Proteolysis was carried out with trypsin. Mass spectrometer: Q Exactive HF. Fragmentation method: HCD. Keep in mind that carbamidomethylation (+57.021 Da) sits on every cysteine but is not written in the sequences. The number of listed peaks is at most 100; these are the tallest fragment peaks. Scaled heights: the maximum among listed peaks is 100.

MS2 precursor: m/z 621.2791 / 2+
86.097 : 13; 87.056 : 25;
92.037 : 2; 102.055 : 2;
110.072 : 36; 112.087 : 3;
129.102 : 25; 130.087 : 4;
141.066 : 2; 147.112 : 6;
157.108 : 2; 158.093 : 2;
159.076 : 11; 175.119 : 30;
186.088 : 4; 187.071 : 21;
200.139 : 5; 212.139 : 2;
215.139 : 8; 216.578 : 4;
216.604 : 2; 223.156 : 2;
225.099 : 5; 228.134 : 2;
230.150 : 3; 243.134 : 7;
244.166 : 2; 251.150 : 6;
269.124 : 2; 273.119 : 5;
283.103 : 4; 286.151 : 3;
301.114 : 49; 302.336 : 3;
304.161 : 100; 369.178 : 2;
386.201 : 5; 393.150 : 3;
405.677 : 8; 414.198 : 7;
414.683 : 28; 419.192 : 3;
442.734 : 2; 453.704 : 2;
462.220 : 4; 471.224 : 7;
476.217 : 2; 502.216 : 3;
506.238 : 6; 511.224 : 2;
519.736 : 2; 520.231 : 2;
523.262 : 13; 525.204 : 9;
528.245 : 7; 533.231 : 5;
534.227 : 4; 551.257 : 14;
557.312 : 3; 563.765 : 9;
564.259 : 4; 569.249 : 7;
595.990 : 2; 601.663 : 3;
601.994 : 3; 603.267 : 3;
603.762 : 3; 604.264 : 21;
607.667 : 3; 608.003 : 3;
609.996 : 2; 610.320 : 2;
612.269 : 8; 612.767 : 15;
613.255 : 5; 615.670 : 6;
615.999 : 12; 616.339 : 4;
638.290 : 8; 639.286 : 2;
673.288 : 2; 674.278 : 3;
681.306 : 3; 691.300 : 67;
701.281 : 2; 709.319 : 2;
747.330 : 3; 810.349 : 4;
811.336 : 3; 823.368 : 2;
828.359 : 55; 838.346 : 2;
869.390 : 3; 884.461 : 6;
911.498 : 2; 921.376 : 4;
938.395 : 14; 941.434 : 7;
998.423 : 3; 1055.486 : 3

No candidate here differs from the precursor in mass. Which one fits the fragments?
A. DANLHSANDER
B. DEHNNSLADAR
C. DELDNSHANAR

A fits best.

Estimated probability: 99%
Annotated peaks:
m/z 86.097: immonium L/I
m/z 87.056: immonium N
m/z 102.055: immonium E
m/z 110.072: immonium H
m/z 112.087: immonium R-NH3
m/z 157.108: y1-H2O
m/z 158.093: y1-NH3
m/z 159.076: a2
m/z 175.119: y1
m/z 186.088: internal-AN
m/z 187.071: b2
m/z 200.139: internal-NL-CO
m/z 223.156: internal-LH-CO
m/z 225.099: internal-HS
m/z 228.134: internal-NL
m/z 251.150: internal-LH
m/z 273.119: a3
m/z 283.103: b3-H2O
m/z 286.151: y2-H2O
m/z 301.114: b3
m/z 304.161: y2
m/z 386.201: a4
m/z 405.677: y7-H2O^2+
m/z 414.198: b4
m/z 414.683: y7^2+
m/z 419.192: y3
m/z 462.220: y8-H2O^2+
m/z 471.224: y8^2+
m/z 519.736: y9-NH3^2+
m/z 523.262: a5
m/z 528.245: y9^2+
m/z 533.231: y4
m/z 534.227: b10^2+
m/z 551.257: b5
m/z 563.765: y10^2+
m/z 604.264: y5
m/z 612.269: prec-H2O^2+
m/z 612.767: prec-NH3^2+
m/z 638.290: b6
m/z 673.288: y6-H2O
m/z 674.278: y6-NH3
m/z 691.300: y6
m/z 709.319: b7
m/z 810.349: y7-H2O
m/z 811.336: y7-NH3
m/z 823.368: b8
m/z 828.359: y7
m/z 921.376: b9-NH3
m/z 938.395: b9
m/z 941.434: y8
m/z 1055.486: y9